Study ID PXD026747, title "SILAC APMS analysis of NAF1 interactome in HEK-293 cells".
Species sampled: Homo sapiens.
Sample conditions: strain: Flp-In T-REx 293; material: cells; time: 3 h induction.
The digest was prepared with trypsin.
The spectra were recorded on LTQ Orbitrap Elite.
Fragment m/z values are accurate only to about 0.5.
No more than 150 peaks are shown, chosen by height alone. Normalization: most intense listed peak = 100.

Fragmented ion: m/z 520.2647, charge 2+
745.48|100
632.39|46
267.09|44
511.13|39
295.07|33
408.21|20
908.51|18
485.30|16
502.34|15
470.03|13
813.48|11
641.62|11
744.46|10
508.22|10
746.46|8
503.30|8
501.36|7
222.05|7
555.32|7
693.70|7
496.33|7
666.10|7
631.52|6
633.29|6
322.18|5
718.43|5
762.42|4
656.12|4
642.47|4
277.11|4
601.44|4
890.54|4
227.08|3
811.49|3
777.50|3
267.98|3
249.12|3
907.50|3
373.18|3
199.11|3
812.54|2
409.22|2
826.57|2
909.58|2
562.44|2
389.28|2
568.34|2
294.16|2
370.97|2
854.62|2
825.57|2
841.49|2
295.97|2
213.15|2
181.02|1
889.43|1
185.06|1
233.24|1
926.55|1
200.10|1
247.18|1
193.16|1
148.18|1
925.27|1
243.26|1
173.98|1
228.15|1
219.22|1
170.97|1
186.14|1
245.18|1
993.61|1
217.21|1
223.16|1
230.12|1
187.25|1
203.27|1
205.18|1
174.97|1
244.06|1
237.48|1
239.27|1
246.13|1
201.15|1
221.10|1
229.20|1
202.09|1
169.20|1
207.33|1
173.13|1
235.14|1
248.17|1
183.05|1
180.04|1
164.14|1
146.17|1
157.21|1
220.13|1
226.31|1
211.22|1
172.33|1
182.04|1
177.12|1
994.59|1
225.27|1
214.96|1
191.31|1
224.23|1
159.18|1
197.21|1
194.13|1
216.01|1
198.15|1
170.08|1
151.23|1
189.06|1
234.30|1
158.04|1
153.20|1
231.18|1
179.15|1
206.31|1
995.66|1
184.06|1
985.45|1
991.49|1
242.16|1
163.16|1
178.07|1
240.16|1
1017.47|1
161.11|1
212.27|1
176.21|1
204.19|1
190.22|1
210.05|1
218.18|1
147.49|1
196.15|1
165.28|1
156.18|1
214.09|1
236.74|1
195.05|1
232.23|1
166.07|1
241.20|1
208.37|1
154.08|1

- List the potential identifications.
  MYLFYGNK[+4.0251], probability 0.99

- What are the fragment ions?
  267.09	a2
277.11	b2-H2O
295.07	b2
322.18	y3
373.18	y6^2
408.21	b3
409.22	b3 isotope
485.30	y4
511.13	p-H2O^2
555.32	b4
632.39	y5
633.29	y5 isotope
718.43	b5
745.48	y6
746.46	y6 isotope
890.54	y7-H2O
908.51	y7
909.58	y7 isotope

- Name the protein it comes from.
  AP-2 complex subunit alpha-1 (AP2A1, O95782), residues 776 to 783.

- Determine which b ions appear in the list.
  b2, b3, b4 and b5.